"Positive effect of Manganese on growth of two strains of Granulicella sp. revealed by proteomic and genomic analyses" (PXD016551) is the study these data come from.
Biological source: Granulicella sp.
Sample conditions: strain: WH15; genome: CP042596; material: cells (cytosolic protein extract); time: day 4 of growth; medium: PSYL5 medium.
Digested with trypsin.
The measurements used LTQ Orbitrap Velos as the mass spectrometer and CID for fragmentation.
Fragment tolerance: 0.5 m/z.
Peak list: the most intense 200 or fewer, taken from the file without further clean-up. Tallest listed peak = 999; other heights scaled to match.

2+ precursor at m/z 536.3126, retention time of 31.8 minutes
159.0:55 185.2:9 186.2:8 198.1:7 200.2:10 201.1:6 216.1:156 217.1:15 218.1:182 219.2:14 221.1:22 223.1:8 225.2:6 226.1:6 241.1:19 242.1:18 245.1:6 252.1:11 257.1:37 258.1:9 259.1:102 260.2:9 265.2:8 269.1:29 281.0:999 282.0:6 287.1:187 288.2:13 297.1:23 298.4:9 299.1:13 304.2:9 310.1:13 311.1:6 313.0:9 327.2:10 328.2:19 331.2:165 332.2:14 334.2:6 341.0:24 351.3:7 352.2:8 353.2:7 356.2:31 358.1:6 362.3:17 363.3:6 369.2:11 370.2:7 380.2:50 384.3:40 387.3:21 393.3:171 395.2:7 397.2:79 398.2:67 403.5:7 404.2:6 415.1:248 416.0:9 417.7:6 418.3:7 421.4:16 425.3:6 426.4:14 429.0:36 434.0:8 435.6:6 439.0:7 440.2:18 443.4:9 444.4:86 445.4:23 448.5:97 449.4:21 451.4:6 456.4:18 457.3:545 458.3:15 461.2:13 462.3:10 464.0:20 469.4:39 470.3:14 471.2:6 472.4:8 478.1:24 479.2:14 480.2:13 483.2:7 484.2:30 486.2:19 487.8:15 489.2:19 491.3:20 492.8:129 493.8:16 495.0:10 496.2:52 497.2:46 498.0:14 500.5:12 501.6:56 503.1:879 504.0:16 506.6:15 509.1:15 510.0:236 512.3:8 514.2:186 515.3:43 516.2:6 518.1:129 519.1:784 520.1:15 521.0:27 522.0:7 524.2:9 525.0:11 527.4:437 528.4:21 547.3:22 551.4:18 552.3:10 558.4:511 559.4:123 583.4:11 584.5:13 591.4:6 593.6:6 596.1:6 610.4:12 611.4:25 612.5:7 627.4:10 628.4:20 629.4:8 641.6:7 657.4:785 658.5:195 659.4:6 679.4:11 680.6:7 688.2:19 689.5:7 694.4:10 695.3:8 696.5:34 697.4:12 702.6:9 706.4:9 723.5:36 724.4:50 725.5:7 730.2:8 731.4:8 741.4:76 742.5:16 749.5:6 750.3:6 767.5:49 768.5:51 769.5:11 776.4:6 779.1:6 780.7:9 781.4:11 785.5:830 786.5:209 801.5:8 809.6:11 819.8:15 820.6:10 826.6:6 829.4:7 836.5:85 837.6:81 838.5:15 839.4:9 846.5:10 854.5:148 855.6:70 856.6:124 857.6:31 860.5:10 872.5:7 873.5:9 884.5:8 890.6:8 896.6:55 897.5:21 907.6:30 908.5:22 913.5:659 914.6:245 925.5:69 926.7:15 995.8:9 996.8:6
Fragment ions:
218.1 y2 +AK
331.2 y3 +I
444.4 y4 +L
558.4 y5 +N
657.4 y6 +V
785.5 y7 +Q
393.3 y7²⁺
856.6 y8 +A
913.5 y9 +G
457.3 y9²⁺
492.8 y10²⁺ +A
159.0 b2 +SA
216.1 b3 +G
287.1 b4 +A
415.1 b5 +Q
514.2 b6 +V
628.4 b7 +N
741.4 b8 +L
854.5 b9 +I
925.5 b10 +A
767.5 y7-H2O
768.5 y7-NH3
896.6 y9-NH3
269.1 b4-H2O
397.2 b5-H2O
496.2 b6-H2O
724.4 b8-NH3
836.5 b9-H2O
259.1 a4
527.4 p-H2O²⁺
416.0 b5+i
445.4 y4+i
515.3 b6+i
559.4 y5+i
629.4 b7+i
658.5 y6+i
725.5 b8-NH3+i
742.5 b8+i
769.5 y7-NH3+i
786.5 y7+i
855.6 b9+i
857.6 y8+i
914.6 y9+i
926.7 b10+i
First choice: SAGAQVNLIAK [0.99]
Modifications: none; Chemical formula: C46H82N14O15; Precursor error: +2.1 ppm; Bond coverage: 10 of 10